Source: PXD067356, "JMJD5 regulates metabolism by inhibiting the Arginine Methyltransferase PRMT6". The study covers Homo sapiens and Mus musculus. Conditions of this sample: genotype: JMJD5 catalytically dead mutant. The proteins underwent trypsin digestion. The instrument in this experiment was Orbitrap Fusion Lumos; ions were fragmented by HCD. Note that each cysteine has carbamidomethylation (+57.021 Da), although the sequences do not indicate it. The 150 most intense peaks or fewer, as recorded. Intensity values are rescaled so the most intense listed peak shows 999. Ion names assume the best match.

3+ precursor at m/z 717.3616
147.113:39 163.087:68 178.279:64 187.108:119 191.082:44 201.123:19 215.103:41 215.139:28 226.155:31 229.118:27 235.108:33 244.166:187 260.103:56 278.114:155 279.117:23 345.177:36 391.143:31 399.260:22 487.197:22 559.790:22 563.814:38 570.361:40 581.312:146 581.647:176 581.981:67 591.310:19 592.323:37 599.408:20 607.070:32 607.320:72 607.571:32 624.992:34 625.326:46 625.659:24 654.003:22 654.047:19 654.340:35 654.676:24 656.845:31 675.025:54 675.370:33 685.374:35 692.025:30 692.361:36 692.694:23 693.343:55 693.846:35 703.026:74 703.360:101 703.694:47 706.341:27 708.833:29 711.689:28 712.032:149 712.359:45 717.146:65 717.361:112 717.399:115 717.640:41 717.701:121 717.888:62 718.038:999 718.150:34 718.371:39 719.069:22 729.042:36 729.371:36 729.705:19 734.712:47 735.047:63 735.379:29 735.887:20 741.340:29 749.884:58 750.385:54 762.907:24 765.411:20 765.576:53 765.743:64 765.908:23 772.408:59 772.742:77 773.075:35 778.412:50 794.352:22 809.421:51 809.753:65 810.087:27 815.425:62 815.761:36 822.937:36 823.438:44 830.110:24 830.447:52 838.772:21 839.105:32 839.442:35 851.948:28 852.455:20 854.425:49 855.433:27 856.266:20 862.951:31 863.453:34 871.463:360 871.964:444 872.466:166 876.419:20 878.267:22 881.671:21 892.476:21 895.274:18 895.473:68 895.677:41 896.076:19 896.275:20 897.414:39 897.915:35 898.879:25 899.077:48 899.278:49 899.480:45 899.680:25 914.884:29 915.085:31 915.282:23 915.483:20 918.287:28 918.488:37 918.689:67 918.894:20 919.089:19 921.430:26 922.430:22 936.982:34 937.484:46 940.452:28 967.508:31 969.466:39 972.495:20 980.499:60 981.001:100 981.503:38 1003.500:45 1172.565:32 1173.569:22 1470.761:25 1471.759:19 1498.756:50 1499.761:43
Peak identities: y1 147.113, y2 244.166, y5 570.361, y10++ 563.814, y12++ 656.845, y15++ 822.937, y16++ 871.463, y16+++ 581.312, y17++ 936.982, y17+++ 624.992, y18++ 980.499, y18+++ 654.003, b1 191.082, b2 278.114, b16++ 897.414, y2-H2O 226.155, y16-NH3++ 862.951, b2-H2O 260.103, b3-H2O 391.143, a1 163.087, p-NH3+++ 711.689, p+++ 717.361, b2 13C 279.117, y16+++ 13C 581.647, y16+++ 13C2 581.981, y17+++ 13C 625.326, y17+++ 13C2 625.659, y18+++ 13C 654.340, y18+++ 13C2 654.676, p+++ 13C 717.701, y15++ 13C 823.438, y16-NH3++ 13C 863.453, y16++ 13C 871.964, y16++ 13C2 872.466, b16++ 13C 897.915, y17++ 13C 937.484, y18++ 13C 981.001, y18++ 13C2 981.503
Assignment: (carb)-FSMPGFKGEGREVDVNLPK - fairly confident
Molecular formula: C95H148N26O29S
Calculated mass: 2149.0626 Da
Explained intensity: 36%
Observed mass: 2149.063 Da